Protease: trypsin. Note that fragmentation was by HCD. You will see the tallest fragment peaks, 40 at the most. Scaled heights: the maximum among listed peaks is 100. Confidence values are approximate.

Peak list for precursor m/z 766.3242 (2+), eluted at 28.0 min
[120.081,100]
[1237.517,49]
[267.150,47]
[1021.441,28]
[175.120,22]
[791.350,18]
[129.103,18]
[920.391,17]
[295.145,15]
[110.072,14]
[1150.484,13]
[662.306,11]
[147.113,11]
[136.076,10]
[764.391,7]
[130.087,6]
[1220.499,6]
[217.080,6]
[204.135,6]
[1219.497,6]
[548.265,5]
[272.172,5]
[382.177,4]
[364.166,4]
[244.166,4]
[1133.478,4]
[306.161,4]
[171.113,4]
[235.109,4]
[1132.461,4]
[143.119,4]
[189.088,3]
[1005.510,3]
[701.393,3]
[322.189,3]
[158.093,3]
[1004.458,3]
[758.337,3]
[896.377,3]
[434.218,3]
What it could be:
* FFSETEENNQMR 99%
Formula: C64H94N18O24S
Share of listed intensity explained: 74%
Bond coverage: 10 of 11
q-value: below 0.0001
Measured neutral mass: 1530.634 Da
Order taken from the database: none
Peaks accounted for: y1 = 175.120, y2 = 306.161, y3 = 434.218, y4 = 548.265, y5 = 662.306, y6 = 791.350, y7 = 920.391, y8 = 1021.441, y9 = 1150.484, y10 = 1237.517, b2 = 295.145, b3 = 382.177, y1-17 = 158.093, y10-18 = 1219.497, y10-17 = 1220.499, b3-18 = 364.166, a2 = 267.150, int(FS) = 235.109, imm. F = 120.081